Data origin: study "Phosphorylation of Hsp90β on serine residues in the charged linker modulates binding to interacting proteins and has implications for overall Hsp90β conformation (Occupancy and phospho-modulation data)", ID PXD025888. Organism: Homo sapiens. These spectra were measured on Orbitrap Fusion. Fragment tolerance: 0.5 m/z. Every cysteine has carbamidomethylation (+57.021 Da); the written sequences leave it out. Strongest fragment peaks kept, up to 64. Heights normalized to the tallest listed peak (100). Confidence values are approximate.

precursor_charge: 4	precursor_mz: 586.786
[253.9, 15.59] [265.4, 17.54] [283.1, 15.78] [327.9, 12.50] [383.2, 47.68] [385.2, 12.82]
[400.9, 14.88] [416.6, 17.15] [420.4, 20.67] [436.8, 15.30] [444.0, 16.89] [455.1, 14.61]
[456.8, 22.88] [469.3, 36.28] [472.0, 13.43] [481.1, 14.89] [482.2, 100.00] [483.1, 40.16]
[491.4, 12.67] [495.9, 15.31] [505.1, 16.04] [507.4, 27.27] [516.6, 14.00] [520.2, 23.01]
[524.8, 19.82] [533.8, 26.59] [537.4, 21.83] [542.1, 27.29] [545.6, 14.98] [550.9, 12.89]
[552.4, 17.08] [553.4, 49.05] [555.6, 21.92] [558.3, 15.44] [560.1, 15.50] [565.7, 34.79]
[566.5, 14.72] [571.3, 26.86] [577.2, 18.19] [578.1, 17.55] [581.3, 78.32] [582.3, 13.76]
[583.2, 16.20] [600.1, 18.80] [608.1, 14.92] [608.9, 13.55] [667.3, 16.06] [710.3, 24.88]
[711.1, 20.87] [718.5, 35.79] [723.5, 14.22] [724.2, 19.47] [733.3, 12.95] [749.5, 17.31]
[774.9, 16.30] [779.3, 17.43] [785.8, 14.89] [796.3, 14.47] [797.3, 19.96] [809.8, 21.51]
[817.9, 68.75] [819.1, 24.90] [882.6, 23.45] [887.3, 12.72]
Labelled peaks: y2 +QK[+8.0142] (283.1), y4 +SH (507.4), y14^2 (817.9), y15^2 +E (882.6), b3 +R[+10.0083]SE (383.2), b4 +V (482.2), b5 +V (581.3), b6 +E (710.3), b7 +S (797.3), b7-H2O (779.3), b4 13C (483.1), b5 13C (582.3)
Possible sequences:
1. R[+10.0083]SEVVESTTESQDK[+8.0142]ENSHQK[+8.0142] (prob. 99%)
Share of listed intensity explained: 33%
Bonds covered: 7 of 19